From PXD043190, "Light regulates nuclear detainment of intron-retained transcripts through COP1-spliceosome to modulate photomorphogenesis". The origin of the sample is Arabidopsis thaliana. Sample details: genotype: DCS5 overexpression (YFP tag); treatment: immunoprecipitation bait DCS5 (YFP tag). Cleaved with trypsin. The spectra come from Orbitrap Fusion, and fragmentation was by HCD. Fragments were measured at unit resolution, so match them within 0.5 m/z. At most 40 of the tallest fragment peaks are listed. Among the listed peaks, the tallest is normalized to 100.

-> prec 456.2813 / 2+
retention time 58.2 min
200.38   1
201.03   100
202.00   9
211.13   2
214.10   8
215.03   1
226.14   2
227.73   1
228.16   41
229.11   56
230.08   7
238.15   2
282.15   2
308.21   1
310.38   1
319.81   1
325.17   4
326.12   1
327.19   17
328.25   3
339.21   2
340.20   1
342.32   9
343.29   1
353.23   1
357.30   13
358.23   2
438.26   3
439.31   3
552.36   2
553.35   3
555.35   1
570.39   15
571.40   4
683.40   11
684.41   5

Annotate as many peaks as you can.
a2	201.03
y2 or b2	229.11
b3-NH3	325.17
y3	357.30
y3+i	358.23
y5-NH3	553.35
y5	570.39
y5+i	571.40
y6 or b6	683.40

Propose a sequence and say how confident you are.
DIINVKPL
ID confidence: 95%
Other possibilities: none found

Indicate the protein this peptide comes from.
Oxygen-evolving enhancer protein 3-1, chloroplastic (PSBQ1, Q9XFT3), residues 133 to 140 (other genes whose proteins hold it: 3).

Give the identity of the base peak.
Peak at m/z 201.03, assigned a2: the first 2 residues (DI), charge 1+, minus CO.

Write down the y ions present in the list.
y3 and y5.

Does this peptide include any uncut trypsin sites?
No missed cleavages.